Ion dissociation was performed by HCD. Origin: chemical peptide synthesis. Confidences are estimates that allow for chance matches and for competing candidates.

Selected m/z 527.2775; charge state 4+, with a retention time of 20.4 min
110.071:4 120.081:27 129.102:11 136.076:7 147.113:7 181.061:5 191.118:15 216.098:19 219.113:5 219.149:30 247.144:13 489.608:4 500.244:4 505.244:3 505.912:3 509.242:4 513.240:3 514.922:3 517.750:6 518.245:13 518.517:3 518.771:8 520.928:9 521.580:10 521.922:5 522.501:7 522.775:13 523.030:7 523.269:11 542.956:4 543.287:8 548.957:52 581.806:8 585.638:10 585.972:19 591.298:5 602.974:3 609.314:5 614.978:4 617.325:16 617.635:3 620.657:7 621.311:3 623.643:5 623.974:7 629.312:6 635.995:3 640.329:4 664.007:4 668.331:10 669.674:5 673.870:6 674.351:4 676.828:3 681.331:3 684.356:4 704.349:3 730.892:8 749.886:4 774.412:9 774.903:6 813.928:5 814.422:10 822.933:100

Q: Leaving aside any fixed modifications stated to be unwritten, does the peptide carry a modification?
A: No.

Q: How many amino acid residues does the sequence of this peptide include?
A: Residues: 19.

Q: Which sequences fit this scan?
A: {"VFSQPSNLAGHQRIHTGEK": 0.99}

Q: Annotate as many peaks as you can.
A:
110.071  H immonium
120.081  F immonium
129.102  y1-H2O
147.113  y1
216.098  int(SQ)
219.149  a2
247.144  b2
522.775  p-H2O++++
523.030  p-NH3++++
548.957  y15+++
581.806  y10++
617.325  y11++
620.657  y17+++
669.674  y18+++
673.870  y12++
684.356  y6
730.892  y13++
774.412  y14++
813.928  y15-H2O++
814.422  y15-NH3++
822.933  y15++

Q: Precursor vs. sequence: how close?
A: With a calculated m/z of 527.2764, the error comes to +2.0 ppm.